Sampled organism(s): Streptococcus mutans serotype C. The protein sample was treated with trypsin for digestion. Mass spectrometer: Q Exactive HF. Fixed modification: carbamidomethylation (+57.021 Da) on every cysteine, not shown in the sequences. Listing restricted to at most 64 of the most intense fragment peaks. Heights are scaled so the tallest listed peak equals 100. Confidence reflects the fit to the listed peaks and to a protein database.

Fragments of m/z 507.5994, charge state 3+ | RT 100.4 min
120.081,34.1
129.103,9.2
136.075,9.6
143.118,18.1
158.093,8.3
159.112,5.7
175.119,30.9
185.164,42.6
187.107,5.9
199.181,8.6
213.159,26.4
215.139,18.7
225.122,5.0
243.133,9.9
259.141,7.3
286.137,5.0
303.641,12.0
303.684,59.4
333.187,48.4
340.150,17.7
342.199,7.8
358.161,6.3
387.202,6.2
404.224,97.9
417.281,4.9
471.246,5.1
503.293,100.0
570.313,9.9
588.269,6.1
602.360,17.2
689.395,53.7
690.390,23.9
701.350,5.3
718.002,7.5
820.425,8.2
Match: VLELDMMSVVAGTR (prob. 99%)
Modifications: none | Molecular formula: C64H113N17O21S2 | Theoretical neutral mass: 1519.7738 Da | Bonds covered: 10 of 13 | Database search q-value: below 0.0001 | From protein: ATP-dependent Clp protease ATP-binding subunit (IGS65_006955, A0AAX1K1P5) | Protein's organism: Streptococcus mutans | Precursor neutral mass: 1519.776 Da
Assignments: y1-17 (158.093); int(SV-28) (159.112); y1 (175.119); a2 (185.164); int(SV) (187.107); b2 (213.159); int(LE-28) (215.139); int(LE-18) (225.122); int(LE) (243.133); y2-17 (259.141); y3 (333.187); int(ELD-18) (340.150); b3 (342.199); int(ELD) (358.161); y4-17 (387.202); y4 (404.224); int(LELD) (471.246); y5 (503.293); b5 (570.313); y6 (602.360); y7 (689.395); b6 (701.350); y8 (820.425)